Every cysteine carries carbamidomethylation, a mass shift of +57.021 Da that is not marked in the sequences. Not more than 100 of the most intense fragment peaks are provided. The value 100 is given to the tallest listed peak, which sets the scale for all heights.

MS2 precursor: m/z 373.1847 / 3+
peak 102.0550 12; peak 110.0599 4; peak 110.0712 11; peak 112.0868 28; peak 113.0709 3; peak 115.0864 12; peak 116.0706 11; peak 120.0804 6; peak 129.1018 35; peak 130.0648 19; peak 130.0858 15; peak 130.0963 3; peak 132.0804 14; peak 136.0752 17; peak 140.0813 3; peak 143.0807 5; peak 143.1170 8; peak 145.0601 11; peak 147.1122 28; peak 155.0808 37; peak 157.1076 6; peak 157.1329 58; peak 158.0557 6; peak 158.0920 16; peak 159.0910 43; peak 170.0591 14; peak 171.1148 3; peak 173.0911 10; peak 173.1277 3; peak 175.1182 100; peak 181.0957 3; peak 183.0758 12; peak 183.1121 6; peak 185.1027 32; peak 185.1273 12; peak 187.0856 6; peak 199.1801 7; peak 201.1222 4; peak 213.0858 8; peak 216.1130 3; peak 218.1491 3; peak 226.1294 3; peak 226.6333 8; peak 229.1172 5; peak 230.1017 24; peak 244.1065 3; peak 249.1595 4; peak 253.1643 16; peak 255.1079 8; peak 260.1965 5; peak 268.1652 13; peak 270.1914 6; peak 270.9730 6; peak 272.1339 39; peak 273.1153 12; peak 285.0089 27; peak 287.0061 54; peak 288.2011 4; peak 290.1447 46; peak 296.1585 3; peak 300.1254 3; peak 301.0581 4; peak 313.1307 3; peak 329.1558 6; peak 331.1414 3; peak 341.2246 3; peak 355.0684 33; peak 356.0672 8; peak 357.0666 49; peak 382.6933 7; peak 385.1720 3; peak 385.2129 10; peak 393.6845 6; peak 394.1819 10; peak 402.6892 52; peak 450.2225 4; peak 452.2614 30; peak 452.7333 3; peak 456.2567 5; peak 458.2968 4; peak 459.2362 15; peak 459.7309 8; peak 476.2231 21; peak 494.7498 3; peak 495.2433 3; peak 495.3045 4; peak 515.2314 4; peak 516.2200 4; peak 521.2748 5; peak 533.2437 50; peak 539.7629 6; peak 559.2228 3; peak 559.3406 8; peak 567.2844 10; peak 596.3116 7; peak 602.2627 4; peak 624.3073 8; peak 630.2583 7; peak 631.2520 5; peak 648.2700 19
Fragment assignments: y1 at 175.12, y2 at 290.14, y3 at 476.22, y4 at 533.24, y5 at 648.27, y6++ at 402.69, y7++ at 459.24, y8++ at 494.75, y1-H2O at 157.11, y1-NH3 at 158.09, y2-H2O at 272.13, y2-NH3 at 273.12, y3-NH3++ at 230.10, y4-H2O at 515.23, y4-NH3 at 516.22, y5-H2O at 630.26, y6-H2O++ at 393.68, y7-H2O++ at 450.22, b2-H2O at 183.08, b3-H2O at 296.16, b4-H2O at 452.26, b4-H2O++ at 226.63, b5-H2O at 567.28, b6-H2O at 624.31, a1 at 102.06, a2 at 173.09, int AI-CO at 157.13, int AI at 185.13, int GW-CO at 216.11, int GW at 244.11, int IR at 270.19, int RDG at 329.16, int AIRD at 456.26, R-NH3 immonium at 112.09, W immonium at 159.09
Best match: EAIRDGWDR
Estimated confidence: 99%
Modifications: none; Formula: C47H72N16O16; Monoisotopic mass: 1116.5312 Da; Precursor mass error: +0.9 ppm; Explained intensity: 50%; Neutral mass: 1116.532 Da; Order not fixed by the main ion series: none

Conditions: Peptides were produced with trypsin as the protease. Instrument = Q Exactive; fragmentation = HCD.